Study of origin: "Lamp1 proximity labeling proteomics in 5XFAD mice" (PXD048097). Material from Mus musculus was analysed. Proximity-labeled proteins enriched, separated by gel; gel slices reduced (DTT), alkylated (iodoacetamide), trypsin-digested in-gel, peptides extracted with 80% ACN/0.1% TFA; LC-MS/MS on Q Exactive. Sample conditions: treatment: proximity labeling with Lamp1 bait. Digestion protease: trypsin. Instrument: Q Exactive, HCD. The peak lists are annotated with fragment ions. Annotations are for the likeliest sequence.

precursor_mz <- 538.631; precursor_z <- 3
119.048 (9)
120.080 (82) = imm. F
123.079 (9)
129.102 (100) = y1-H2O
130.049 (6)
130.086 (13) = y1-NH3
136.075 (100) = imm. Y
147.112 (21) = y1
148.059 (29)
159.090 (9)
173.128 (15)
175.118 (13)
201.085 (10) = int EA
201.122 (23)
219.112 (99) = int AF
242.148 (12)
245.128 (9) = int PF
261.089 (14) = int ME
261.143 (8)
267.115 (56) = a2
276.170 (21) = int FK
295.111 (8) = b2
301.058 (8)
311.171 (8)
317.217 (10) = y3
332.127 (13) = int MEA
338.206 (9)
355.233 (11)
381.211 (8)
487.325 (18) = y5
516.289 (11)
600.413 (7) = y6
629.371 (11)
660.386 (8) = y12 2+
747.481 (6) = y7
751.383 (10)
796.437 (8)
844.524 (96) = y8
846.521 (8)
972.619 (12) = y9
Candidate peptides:
  YMEAFKPFLGIGLK [0.99]
Mods: none; Monoisotopic mass: 1612.8687 Da; Explained intensity: 76%; Protein match: Importin subunit beta-1 (Kpnb1, P70168); Position in protein: 646-659; Taxon: Mus musculus; Order not fixed by the main ion series: Y1-M2, E3-F5, G10-I11, G12-L13